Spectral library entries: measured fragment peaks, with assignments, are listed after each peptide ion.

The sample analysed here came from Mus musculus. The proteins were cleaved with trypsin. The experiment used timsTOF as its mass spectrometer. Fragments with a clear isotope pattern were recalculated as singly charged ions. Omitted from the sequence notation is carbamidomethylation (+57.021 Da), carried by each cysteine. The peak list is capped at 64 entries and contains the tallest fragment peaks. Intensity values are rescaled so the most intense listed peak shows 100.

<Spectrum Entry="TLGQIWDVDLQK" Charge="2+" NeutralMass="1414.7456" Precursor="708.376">
<Mz>101.0715 102.0555 110.0718 112.0511 120.0812 129.0660 129.1026 130.0866 132.1023 133.0433 136.0620 136.0758 143.1180 147.1130 152.0569 155.0822 157.1335 159.0918 171.1130 173.1288 175.1193 177.1020 183.1131 183.1497 185.0924 185.1651 186.0876 187.1085 187.1443 197.1289 199.1809 200.1396 201.1237 204.1343 211.1443 212.1035 213.0866 213.1602 215.1394 216.0981 226.1187 227.1753 228.1347 229.1186 233.1657 240.1347 242.1502 243.1324 244.0925 258.1454 261.1595 272.1631 314.2076 329.1823 385.1537 400.2203 456.1899 717.3809 788.4010 848.4251 903.4589 1016.5424 1201.6216 1362.6639</Mz>
<y>26 19 33 7 100 7 37 10 10 9 14 67 26 17 27 7 6 20 7 20 12 6 7 14 8 14 17 8 57 12 9 9 23 6 9 10 8 9 35 10 11 7 9 8 10 6 8 8 9 8 10 8 8 15 14 8 7 7 12 20 29 11 11 9</y>
<label>"immonium Q" "" "" "" "" "" "y1-18" "y1-17" "" "" "" "" "" "y1" "" "" "" "immonium W" "" "" "" "" "" "" "" "" "" "" "a2" "b2-18" "" "" "" "" "" "" "" "" "b2" "" "" "" "" "" "" "" "" "" "" "y2-17" "" "b3" "" "" "" "b4" "" "y6" "" "" "y7" "y8" "y10" ""</label>
</Spectrum>
Conf.: very likely, 90%